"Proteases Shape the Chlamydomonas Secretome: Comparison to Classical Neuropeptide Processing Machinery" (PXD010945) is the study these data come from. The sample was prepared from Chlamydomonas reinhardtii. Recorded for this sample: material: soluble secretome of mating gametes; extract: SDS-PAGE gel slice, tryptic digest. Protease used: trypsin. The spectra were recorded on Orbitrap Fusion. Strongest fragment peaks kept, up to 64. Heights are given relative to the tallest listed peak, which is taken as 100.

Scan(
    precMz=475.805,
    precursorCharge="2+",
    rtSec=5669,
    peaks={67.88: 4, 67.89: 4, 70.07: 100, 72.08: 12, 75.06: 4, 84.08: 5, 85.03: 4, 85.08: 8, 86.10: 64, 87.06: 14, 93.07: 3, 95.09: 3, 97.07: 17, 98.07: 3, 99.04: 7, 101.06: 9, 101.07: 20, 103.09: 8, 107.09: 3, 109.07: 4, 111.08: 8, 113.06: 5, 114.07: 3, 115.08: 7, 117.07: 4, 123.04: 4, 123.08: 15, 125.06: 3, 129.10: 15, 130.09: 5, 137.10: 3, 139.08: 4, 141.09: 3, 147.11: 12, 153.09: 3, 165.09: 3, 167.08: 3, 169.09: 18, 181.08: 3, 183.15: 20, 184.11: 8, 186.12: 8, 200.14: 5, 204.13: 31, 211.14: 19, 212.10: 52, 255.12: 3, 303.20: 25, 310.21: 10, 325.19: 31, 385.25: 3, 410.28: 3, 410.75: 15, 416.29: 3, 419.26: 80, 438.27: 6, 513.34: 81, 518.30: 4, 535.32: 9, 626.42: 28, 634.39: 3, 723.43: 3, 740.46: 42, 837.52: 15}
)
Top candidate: LPNLPLVGK (prob. 0.99)
Mods: none
Calculated mass: 949.5961 Da
Backbone bonds with an ion: 8 of 8
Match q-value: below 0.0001
Source protein: Uncharacterized protein (CHLRE_02g093650v5, A8I9I9)
Residues: 113-121
Ions assigned: 70.07: imm(P), 72.08: imm(V), 84.08: imm(K-NH3), 86.10: imm(L/I), 87.06: imm(N), 129.10: y1-H2O, 130.09: y1-NH3, 147.11: y1, 183.15: a2, 184.11: internal-PN-CO, 186.12: y2-H2O, 204.13: y2, 211.14: b2, 212.10: internal-PN, 303.20: y3, 310.21: internal-PLV, 325.19: b3, 410.28: a4, 410.75: y8-NH3(2+), 416.29: y4, 419.26: y8(2+), 438.27: b4, 513.34: y5, 518.30: b5-NH3, 535.32: b5, 626.42: y6, 634.39: internal-PNLPLV, 740.46: y7, 837.52: y8